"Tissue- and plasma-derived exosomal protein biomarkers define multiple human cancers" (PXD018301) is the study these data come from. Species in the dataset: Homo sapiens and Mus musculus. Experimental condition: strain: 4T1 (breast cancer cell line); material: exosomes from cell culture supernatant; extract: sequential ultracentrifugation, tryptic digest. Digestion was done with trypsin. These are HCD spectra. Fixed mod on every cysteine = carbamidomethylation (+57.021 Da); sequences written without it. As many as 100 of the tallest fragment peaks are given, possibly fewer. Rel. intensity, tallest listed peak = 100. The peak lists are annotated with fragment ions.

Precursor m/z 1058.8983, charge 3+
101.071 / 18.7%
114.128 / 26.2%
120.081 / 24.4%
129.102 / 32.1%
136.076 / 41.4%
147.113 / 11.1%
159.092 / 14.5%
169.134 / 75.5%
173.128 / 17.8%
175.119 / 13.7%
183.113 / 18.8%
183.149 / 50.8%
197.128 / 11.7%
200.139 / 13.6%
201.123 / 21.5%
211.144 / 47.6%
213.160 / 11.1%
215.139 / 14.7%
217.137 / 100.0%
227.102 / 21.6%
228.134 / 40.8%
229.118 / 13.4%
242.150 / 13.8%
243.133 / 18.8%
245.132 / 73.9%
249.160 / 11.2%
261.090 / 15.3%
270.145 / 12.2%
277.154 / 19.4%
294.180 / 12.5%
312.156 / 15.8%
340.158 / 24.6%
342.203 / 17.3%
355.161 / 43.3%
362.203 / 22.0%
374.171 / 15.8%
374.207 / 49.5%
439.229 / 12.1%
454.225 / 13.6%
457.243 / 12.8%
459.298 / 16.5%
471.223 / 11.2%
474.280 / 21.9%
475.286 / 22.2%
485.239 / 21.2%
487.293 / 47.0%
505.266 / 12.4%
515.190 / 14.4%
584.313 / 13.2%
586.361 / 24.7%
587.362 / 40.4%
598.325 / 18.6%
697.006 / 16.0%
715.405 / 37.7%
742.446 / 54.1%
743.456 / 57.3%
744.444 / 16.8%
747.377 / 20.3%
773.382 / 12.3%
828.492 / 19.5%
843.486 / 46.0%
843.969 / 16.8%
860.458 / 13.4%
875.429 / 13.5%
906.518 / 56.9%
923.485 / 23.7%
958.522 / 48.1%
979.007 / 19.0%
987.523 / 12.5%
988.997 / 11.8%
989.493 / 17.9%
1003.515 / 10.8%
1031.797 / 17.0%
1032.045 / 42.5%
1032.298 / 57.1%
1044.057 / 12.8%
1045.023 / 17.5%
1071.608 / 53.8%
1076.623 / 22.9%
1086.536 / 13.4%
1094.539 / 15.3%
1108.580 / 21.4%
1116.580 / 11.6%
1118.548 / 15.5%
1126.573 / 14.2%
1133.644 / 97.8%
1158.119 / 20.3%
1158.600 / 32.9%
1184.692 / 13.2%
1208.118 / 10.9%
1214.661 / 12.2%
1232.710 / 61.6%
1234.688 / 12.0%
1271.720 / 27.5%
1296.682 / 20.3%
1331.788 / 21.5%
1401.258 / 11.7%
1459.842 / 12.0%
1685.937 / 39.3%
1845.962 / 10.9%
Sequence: unknown
Precursor neutral mass: 3173.673 Da